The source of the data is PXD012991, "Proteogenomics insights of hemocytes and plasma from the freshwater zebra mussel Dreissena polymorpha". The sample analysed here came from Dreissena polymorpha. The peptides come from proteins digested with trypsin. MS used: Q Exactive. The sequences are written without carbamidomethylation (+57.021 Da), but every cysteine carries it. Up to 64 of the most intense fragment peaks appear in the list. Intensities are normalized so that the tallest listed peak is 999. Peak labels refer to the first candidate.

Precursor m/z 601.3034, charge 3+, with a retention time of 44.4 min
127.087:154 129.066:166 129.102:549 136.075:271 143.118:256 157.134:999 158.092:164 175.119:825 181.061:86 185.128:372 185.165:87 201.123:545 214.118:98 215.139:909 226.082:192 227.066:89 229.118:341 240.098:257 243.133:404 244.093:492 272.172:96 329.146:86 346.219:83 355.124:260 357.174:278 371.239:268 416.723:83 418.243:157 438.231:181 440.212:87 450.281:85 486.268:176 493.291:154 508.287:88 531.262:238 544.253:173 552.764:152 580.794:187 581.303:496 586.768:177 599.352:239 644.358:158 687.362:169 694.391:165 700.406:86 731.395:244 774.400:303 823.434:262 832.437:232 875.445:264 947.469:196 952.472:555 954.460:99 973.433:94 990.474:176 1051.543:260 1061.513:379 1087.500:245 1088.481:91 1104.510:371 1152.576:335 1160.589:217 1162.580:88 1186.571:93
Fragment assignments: {"158.09": "y1-NH3", "175.12": "y1", "215.14": "a2", "243.13": "b2", "329.15": "internal VND", "346.22": "y2", "357.17": "internal QDI", "438.23": "y7(2+)", "493.29": "y3", "544.25": "y9-NH3(2+)", "552.76": "y9(2+)", "687.36": "y5", "774.40": "y6", "875.45": "y7", "973.43": "y8-NH3", "990.47": "y8", "1087.50": "y9-NH3", "1104.51": "y9", "1186.57": "y10-NH3"}
Rank 1: LEQDIVNDTSGHFK[+43.0058]R, 80%
Precursor neutral mass: 1800.888 Da